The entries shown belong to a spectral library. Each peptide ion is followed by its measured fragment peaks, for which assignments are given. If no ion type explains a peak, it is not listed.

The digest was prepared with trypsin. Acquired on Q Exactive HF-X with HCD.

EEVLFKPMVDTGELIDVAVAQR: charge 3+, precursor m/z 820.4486
102.0570 <0.180>(a1) 104.0546 <0.123>(imm M)
120.0825 <0.381>(imm F) 175.1209 <0.185>(y1)
241.0865 <0.107>(b2-H2O) 259.0955 <0.375>(b2)
274.1096 <0.162>(internal DTG) 303.1833 <0.094>(y2)
328.1735 <0.122>(internal PMV) 340.1585 <0.120>(b3-H2O)
358.1638 <0.203>(b3) 374.2208 <0.258>(y3)
453.2437 <0.133>(b4-H2O) 471.2523 <0.111>(b4)
473.2903 <0.398>(y4) 544.3270 <0.572>(y5)
618.3233 <0.095>(b5) 643.4008 <0.368>(y6)
738.3757 <0.137>(b13++) 746.4097 <0.094>(b6)
758.4288 <1.000>(y7) 871.5142 <0.572>(y8)
984.6018 <0.148>(y9) 1073.5809 <0.087>(b9)
1170.6528 <0.091>(y11) 1475.7440 <0.110>(b13)
Certainty: 99%

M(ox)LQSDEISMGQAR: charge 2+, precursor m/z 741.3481
101.0727 <0.241>(imm Q) 175.1214 <0.256>(y1)
197.1308 <0.063>(b2-CH4SO) 233.1348 <1.000>(a2)
246.1600 <0.122>(y2) 261.1302 <0.400>(b2)
325.1902 <0.188>(b3-CH4SO) 374.2185 <0.082>(y3)
389.1903 <0.471>(b3) 431.2407 <0.264>(y4)
476.2255 <0.050>(b4) 562.2834 <0.162>(y5)
591.2489 <0.047>(b5) 602.2826 <0.164>(y11-H2O++)
649.3178 <0.738>(y6) 709.3464 <0.101>(precursor-CH4SO++)
720.2994 <0.070>(b6) 732.3528 <0.171>(precursor-H2O++)
762.4046 <0.351>(y7) 891.4500 <0.252>(y8)
1006.4743 <0.311>(y9) 1075.5112 <0.056>(y10-H2O)
1093.5093 <0.899>(y10) 1203.5552 <0.087>(y11-H2O)
1204.5443 <0.179>(y11-NH3) 1221.5664 <0.547>(y11)
1334.6497 <0.050>(y12)
Certainty: 99%

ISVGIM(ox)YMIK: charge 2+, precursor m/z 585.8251
129.1042 <0.229>(y1-H2O) 130.0879 <0.154>(y1-NH3)
136.0775 <0.100>(imm Y) 147.1147 <0.300>(y1)
173.1308 <0.586>(a2) 183.1152 <0.232>(b2-H2O)
201.1260 <0.718>(b2) 260.1999 <0.118>(y2)
282.1844 <0.224>(b3-H2O) 391.2393 <0.101>(y3)
485.7650 <0.141>(y8++) 554.3127 <0.168>(y4)
701.3436 <0.229>(y5) 807.4534 <0.354>(y7-CH4SO)
814.4337 <0.113>(y6) 871.4581 <1.000>(y7)
906.5257 <0.247>(y8-CH4SO) 970.5227 <0.339>(y8)
993.5593 <0.245>(y9-CH4SO) 1057.5543 <0.488>(y9)
Certainty: 98%